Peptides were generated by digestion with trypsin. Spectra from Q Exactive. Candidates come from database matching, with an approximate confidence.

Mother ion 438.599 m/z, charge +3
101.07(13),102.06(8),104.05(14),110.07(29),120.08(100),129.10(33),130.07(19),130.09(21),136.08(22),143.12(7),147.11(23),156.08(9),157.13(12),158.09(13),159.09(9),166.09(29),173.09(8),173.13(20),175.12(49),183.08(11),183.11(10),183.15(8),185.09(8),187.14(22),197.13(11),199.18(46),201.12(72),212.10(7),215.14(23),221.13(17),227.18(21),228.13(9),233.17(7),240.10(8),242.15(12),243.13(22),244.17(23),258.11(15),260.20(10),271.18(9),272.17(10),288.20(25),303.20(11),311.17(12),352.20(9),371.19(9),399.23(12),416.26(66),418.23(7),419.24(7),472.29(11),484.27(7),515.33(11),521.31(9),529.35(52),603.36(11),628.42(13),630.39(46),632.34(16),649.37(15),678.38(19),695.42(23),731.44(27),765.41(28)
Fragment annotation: immonium Q at 101.07, immonium E at 102.06, y1-NH3 at 158.09, y1 at 175.12, a2 at 199.18, b2 at 227.18, int. AGV at 228.13, int. EAG-H2O at 240.10, int. EAG at 258.11, y2-NH3 at 271.18, y2 at 288.20, int. LEAG at 371.19, y3-NH3 at 399.23, y3 at 416.26, b5 at 484.27, y4 at 529.35, y5 at 630.39, y6 at 731.44
Rank 1: LLEAGVTTIQLR (99%)
Elemental formula: C58H104N16O18; Calculated monoisotopic mass: 1312.7715 Da; Cleavages seen: 8 of 11; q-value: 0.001; Residues the ladder does not order: E3-G5